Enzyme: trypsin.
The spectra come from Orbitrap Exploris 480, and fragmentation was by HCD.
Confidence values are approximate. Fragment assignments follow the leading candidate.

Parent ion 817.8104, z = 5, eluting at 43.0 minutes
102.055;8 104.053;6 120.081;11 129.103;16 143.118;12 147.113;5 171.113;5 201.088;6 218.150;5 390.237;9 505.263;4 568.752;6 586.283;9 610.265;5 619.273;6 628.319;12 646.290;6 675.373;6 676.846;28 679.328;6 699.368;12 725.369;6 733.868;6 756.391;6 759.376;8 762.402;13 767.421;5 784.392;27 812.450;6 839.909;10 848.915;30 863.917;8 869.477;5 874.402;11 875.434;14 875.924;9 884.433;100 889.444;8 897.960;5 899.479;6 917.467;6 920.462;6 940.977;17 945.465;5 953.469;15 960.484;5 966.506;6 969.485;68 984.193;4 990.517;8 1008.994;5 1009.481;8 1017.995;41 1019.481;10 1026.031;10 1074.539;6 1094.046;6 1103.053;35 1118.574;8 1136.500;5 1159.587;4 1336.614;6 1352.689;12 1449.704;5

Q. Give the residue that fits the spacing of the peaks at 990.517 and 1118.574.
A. The distance between the peaks is 128.057, which fits the residue mass of glutamine (Q), 128.059.

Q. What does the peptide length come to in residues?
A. It has 37 residues.

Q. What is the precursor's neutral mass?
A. First m/z − 1.00728, then × 5: 4084.016 Da.

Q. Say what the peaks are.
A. 884.433 -> y17 2+; 969.485 -> y19 2+; 1017.995 -> b17 2+; 1103.053 -> b19 2+; 848.915 -> y16 2+; 676.846 -> y13 2+; 784.392 -> y15 2+; 940.977 -> y18 2+; 129.103 -> y1-H2O; 953.469 -> b16 2+; 875.434 -> y17-H2O 2+; 762.402 -> y8; 1352.689 -> y13; 628.319 -> y12 2+; 143.118 -> int. LG-CO; 120.081 -> imm. F; 874.402 -> b7; 1026.031 -> y20 2+; 839.909 -> y16-H2O 2+; 390.237 -> y4; 875.924 -> y17-NH3 2+; 102.055 -> imm. E; 1009.481 -> b17-NH3 2+; 759.376 -> b6; 990.517 -> y10; 889.444 -> b15 2+; 1118.574 -> y11; 646.290 -> b5; 1336.614 -> b11; 619.273 -> b10 2+; 733.868 -> y14 2+; 201.088 -> int. EA; 1094.046 -> b19-H2O 2+; 104.053 -> imm. M; 568.752 -> b9 2+; 675.373 -> y7; 1074.539 -> b18 2+; 960.484 -> y19-H2O 2+; 1136.500 -> b9; 147.113 -> y1; 1449.704 -> b12; 171.113 -> int. LG; 610.265 -> b10-H2O 2+; 218.150 -> y2; 1008.994 -> b17-H2O 2+; 505.263 -> y5; 1159.587 -> b20 2+

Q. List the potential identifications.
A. MEKEQLDFDTVLKEAQELGIAETNPHQDISGLDTAAK, 0.99

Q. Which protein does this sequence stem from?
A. Homoserine dehydrogenase (hom, Q6LWK7, Methanococcus maripaludis), residues 188 to 224.

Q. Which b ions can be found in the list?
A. b5, b6, b7, b9, b10, b11, b12, b15, b16, b17, b18, b19 and b20.

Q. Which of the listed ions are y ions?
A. y1, y2, y4, y5, y7, y8, y10, y11, y12, y13, y14, y15, y16, y17, y18, y19 and y20.